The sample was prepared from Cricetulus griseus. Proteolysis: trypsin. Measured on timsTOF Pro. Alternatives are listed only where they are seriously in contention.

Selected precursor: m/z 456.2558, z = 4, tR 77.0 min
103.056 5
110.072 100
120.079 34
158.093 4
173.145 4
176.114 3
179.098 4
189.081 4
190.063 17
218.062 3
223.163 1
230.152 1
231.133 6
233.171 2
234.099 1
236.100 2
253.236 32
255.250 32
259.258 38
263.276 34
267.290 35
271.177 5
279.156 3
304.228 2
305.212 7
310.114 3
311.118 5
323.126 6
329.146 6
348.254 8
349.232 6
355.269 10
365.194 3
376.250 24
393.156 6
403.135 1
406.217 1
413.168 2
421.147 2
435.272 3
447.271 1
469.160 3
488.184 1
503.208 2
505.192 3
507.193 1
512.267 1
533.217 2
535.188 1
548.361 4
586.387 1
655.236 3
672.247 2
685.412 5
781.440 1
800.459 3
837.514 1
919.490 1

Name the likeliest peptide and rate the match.
[TMTpro]-APLQGDHNHLFIR
Probability correct: 99%

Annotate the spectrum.
110.072 is imm. H, 120.079 is imm. F, 158.093 is y1-NH3, 271.177 is y2-NH3, 305.212 is whole tag, 310.114 is internal GDH, 348.254 is a1, 365.194 is internal NHL, 376.250 is b1, 435.272 is y3, 512.267 is b11+++, 548.361 is y4, 586.387 is b3, 685.412 is y5, 919.490 is y7-NH3

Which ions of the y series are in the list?
y3, y4 and y5.

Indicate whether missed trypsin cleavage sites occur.
No missed sites.

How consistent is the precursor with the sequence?
That is an error of -1.6 ppm, since the calculated m/z is 456.2565.